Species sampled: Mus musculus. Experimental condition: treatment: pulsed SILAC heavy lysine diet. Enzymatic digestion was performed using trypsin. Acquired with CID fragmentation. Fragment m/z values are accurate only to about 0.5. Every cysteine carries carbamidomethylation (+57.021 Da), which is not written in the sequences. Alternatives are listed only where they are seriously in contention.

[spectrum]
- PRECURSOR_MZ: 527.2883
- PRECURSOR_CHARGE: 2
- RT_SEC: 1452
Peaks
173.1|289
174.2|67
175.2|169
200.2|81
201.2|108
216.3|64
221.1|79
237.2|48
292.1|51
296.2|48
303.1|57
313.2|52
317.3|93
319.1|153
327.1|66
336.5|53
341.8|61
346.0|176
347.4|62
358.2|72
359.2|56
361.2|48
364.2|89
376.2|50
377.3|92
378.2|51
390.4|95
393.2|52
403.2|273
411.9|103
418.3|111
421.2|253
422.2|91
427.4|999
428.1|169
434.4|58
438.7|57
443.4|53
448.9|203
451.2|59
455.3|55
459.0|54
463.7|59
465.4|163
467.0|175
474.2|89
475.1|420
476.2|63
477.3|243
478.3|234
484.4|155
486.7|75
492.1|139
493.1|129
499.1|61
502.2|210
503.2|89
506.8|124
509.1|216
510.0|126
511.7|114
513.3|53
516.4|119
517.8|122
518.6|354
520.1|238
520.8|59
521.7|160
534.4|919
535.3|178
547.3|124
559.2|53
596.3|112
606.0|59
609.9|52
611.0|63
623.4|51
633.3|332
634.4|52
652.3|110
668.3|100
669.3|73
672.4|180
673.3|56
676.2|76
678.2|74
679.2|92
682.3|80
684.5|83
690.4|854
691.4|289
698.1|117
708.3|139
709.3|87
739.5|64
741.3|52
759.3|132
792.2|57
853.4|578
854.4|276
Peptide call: SLYGVGSSKR
Assignment confidence: 0.99
Modifications: none; Precursor mass error: +0.6 ppm; Matched intensity: 46%; Order not fixed by the main ion series: S1-L2, S7-K9
Identified fragments: y1 at 175.2, y4 at 477.3, y5 at 534.4, y6 at 633.3, y6(2+) at 317.3, y7 at 690.4, y8 at 853.4, y8(2+) at 427.4, b2 at 201.2, b3 at 364.2, b4 at 421.2, y7-H2O at 672.4, b4-H2O at 403.2, a2 at 173.1, a4 at 393.2, prec-H2O(2+) at 518.6, b4 M+1 at 422.2, y5 M+1 at 535.3, y6 M+1 at 634.4, y7 M+1 at 691.4, y8 M+1 at 854.4